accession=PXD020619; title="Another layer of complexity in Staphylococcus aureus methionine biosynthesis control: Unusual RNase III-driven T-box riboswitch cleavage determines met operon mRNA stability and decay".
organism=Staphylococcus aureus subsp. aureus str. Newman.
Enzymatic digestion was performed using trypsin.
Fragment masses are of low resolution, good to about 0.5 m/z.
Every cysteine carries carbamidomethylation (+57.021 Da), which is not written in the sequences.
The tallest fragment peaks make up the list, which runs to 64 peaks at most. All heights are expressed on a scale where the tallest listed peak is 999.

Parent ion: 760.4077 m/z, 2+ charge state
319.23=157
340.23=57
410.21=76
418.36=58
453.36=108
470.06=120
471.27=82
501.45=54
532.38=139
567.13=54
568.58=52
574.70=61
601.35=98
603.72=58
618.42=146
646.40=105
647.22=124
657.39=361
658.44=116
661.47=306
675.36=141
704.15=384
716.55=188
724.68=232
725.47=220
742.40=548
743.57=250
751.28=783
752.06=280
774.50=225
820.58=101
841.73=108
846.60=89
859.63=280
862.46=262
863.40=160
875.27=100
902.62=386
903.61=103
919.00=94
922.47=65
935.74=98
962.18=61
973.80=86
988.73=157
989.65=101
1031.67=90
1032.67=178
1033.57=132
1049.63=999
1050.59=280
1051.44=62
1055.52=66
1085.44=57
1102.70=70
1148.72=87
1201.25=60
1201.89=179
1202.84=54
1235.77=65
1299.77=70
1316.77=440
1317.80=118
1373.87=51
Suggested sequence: IGNSVFKIENVDGK
Posterior probability: 99%
Molecular formula: C67H110N18O22
Monoisotopic mass: 1518.8042 Da
Precursor error: -2.2 ppm
Cleavages seen: 13 of 13
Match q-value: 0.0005
From protein: Uncharacterized protein (NWMN_0948, A0A0H3KFN5)
Residues: 15-28
Species: Staphylococcus aureus
Residues the ladder does not order: none
Fragment ions: 319.23 y3, 418.36 y4, 453.36 b5-H2O, 532.38 y5, 601.35 b6-NH3, 618.42 b6, 661.47 y6, 675.36 y12^2, 704.15 y13^2, 751.28 prec-H2O^2, 774.50 y7, 859.63 b8, 902.62 y8, 903.61 y8 13C, 988.73 b9, 989.65 b9 13C, 1031.67 y9-H2O, 1032.67 y9-NH3, 1033.57 y9-NH3 13C, 1049.63 y9, 1050.59 y9 13C, 1102.70 b10, 1148.72 y10, 1201.89 b11, 1202.84 b11 13C, 1235.77 y11, 1299.77 b12-NH3, 1316.77 b12, 1317.80 b12 13C, 1373.87 b13